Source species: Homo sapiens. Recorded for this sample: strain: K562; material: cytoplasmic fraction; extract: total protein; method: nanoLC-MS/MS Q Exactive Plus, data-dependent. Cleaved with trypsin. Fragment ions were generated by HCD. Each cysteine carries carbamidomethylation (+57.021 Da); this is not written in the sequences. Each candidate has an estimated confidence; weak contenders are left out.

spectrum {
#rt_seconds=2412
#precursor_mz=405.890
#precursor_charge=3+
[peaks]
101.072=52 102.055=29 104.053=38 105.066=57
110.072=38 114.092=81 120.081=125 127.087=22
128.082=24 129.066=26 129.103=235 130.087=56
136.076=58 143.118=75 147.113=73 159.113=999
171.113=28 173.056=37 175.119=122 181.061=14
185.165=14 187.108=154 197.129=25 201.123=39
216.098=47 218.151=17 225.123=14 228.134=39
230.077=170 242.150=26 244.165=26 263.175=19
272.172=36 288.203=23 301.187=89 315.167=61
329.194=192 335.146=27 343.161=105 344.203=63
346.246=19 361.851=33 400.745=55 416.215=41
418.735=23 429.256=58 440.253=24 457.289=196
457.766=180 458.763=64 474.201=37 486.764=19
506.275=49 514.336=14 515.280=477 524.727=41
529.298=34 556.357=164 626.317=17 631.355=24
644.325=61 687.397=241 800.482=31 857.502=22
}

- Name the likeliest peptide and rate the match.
  SVDGGLMVKGPR (prob. 0.99)

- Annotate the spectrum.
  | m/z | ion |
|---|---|
| 175.119 | y1 |
| 272.172 | y2 |
| 329.194 | y3 |
| 457.289 | y4 |
| 556.357 | y5 |
| 687.397 | y6 |
| 344.203 | y6(2+) |
| 800.482 | y7 |
| 400.745 | y7(2+) |
| 857.502 | y8 |
| 429.256 | y8(2+) |
| 457.766 | y9(2+) |
| 515.280 | y10(2+) |
| 187.108 | b2 |
| 506.275 | y10-H2O(2+) |
| 159.113 | a2 |
| 143.118 | GL-CO internal |
| 171.113 | GL internal |
| 173.056 | DG internal |
| 228.134 | GGL internal |
| 230.077 | DGG internal |
| 343.161 | DGGL internal |
| 104.053 | imm. M |

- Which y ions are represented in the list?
  y1, y2, y3, y4, y5, y6, y7, y8, y9 and y10.

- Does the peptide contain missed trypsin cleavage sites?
  1; cleavage was missed after K9.

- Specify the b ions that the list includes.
  b2.

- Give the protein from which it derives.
  Afadin (AFDN, P55196), residues 512 to 523.